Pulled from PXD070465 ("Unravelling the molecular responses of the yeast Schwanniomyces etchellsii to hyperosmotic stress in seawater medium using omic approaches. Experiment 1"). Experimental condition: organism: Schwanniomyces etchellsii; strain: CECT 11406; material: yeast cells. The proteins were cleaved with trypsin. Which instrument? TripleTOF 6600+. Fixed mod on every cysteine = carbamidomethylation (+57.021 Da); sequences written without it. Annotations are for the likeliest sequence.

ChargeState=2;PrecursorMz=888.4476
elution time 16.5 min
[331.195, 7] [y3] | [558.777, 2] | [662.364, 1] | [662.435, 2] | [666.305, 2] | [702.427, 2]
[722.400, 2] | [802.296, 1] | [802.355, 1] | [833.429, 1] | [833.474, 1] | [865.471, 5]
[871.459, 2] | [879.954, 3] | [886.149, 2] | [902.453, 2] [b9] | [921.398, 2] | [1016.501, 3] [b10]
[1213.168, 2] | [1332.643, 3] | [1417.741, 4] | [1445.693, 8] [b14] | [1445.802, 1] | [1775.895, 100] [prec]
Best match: RGSLGGTCLNVGCIPSK
Match probability: 0.60
Could also be: something else [0.40]